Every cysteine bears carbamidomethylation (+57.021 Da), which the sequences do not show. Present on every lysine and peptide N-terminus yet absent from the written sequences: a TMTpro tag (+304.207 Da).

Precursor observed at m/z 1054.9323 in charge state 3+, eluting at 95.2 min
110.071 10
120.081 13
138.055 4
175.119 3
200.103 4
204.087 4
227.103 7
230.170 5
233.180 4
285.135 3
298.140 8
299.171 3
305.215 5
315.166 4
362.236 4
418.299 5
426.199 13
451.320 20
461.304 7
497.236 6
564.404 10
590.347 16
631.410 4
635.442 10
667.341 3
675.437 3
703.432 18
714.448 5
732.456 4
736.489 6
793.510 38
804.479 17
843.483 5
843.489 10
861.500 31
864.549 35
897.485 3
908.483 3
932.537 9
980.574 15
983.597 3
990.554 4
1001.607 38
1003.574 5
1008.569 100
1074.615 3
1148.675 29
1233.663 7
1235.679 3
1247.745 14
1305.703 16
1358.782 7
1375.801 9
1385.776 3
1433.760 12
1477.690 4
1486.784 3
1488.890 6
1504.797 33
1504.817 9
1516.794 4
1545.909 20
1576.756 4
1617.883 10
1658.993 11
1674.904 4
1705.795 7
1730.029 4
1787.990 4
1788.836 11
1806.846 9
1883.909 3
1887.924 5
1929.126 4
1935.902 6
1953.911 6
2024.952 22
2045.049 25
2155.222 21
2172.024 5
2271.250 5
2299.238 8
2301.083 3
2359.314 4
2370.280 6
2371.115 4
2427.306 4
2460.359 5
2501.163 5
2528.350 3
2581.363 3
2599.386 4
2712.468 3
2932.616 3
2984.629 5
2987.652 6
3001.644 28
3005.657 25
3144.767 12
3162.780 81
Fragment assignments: 451.320 [y(1)], 564.404 [y(2)], 635.442 [y(3)], 736.489 [y(4)], 793.510 [y(5)], 864.549 [y(6)], 1001.607 [y(7)], 1148.675 [y(8)], 1247.745 [y(9)], 1375.801 [y(10)], 1488.890 [y(11)], 1545.909 [y(12)], 1658.993 [y(13)], 1730.029 [y(14)], 1929.126 [y(16)], 2155.222 [y(18)], 2359.314 [y(20)], 2460.359 [y(21)], 362.236 [b(1)], 461.304 [b(2)], 590.347 [b(3)], 703.432 [b(4)], 804.479 [b(5)], 861.500 [b(6)], 1008.569 [b(7)], 1305.703 [b(10)], 1433.760 [b(11)], 1504.797 [b(12)], 1617.883 [b(13)], 1674.904 [b(14)], 1787.990 [b(15)], 2299.238 [b(19)], 2370.280 [b(20)], 2427.306 [b(21)], 2528.350 [b(22)], 2599.386 [b(23)], 2712.468 [b(24)], 983.597 [y(7)-H2O], 1358.782 [y(10)-NH3], 843.489 [b(6)-H2O], 990.554 [b(7)-H2O], 1486.784 [b(12)-H2O], 2581.363 [b(23)-H2O], 675.437 [a(4)], 980.574 [a(7)], 2271.250 [a(19)], 3162.780 [parent], 200.103 [int. AQ], 227.103 [int. PE], 285.135 [int. FH], 298.140 [int. PEA], 299.171 [int. GLQ], 426.199 [int. PEAQ], 497.236 [int. PEAQA], 110.071 [imm(H)], 120.081 [imm(F)], 305.215 [tag ion]
Interpretation: GVEITGFPEAQALGLQVFHAGTALK - almost certain
Monoisotopic mass: 3161.7734 Da | Precursor mass error: +0.5 ppm | Cleavages seen: 23 of 24 | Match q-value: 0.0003 | From protein: Trifunctional purine biosynthetic protein adenosine-3 (Gart, A6JLG8) | Organism: Rattus norvegicus | Measured neutral mass: 3161.775 Da

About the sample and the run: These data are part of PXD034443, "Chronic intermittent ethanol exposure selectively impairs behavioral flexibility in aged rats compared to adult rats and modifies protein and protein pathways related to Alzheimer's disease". The sample originates from Rattus norvegicus. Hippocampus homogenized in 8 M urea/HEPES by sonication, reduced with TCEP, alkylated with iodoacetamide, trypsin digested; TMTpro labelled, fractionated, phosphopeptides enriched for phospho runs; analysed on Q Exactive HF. Conditions of this sample: material: hippocampus; time: aged (70 weeks old at start); tmt mix: ethanol gavage and water gavage rats; fraction: 13. Proteins were cut into peptides with trypsin. Acquisition was done on Q Exactive HF.